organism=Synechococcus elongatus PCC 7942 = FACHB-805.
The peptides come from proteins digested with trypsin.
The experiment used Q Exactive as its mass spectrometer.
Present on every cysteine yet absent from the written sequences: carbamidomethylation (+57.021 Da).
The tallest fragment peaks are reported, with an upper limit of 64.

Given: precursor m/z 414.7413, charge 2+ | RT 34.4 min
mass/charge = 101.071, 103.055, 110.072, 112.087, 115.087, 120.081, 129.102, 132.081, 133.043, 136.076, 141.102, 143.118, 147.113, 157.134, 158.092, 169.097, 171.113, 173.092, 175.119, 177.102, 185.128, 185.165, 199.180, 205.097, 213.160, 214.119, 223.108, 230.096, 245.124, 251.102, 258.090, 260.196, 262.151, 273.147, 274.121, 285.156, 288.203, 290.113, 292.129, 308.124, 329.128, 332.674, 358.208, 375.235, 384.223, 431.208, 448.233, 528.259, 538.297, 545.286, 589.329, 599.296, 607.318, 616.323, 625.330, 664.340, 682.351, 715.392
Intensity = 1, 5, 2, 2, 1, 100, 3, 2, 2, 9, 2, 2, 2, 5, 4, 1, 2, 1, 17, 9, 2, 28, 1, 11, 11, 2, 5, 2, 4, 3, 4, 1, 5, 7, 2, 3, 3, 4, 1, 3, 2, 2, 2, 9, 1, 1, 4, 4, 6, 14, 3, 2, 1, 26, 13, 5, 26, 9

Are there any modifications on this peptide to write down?
Modifications to report: none.

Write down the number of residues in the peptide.
Its length is 7 residues.

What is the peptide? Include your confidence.
- IVAPCLR (confidence 99%)

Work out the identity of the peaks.
imm. R-NH3	112.087
imm. C(cam)	133.043
y1-NH3+	158.092
y1+	175.119
a2+	185.165
b2+	213.160
y4++	273.147
y2+	288.203
internal APC	329.128
y3-NH3+	431.208
y3+	448.233
y4-NH3+	528.259
y4+	545.286
y5-NH3+	599.296
y5+	616.323
y6+	715.392
Apparently also in the isolation window: FGSYLSR (2+, m/z 415.21): b2+ 205.097, y2+ 262.151, b3+ 292.129, y3+ 375.235, y4+ 538.297, y5+ 625.330, y6+ 682.351